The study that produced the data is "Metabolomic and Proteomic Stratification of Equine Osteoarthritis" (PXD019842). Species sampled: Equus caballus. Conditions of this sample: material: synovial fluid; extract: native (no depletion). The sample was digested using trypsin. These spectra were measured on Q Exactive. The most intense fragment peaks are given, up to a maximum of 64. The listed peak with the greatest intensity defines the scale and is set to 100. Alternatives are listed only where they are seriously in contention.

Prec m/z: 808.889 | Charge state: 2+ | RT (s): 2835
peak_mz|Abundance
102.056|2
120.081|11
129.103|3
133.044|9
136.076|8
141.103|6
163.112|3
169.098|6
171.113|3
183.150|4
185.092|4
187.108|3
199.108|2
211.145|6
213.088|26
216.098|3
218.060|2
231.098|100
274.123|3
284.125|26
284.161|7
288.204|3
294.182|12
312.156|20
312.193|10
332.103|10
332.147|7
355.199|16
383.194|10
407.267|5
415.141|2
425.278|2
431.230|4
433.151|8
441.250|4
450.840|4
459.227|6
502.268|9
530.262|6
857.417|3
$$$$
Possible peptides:
#1 APDVFPLTIC[Carbamidomethyl]GNTPD, probability 90%
Modified residues: carbamidomethylation on C10 | Calculated mass: 1615.7552 Da | Share of listed intensity explained: 85% | Protein match: Immunoglobulin heavy constant mu (IGHM, H9GZQ9) | Residues: 135-149 | Protein's organism: Equus caballus | Residues whose order the peaks leave open: A1-P2, P6-N12, P14-D15
Explained peaks: 120.081 immonium F, 133.044 immonium C(cam), 141.103 a2, 169.098 b2, 171.113 TP-CO internal, 183.150 PL-CO internal, 199.108 TP internal, 211.145 PL internal, 213.088 y2-H2O, 216.098 NT internal, 218.060 C[Carbamidomethyl]G internal, 231.098 y2, 274.123 IC[Carbamidomethyl] internal, 284.125 b3, 294.182 PLT-H2O internal, 312.156 PDV internal, 312.193 PLT internal, 332.103 C[Carbamidomethyl]GN internal, 332.147 y3, 355.199 a4, 383.194 b4, 425.278 PLTI internal, 433.151 C[Carbamidomethyl]GNT internal, 459.227 PDVF internal, 502.268 a5, 530.262 b5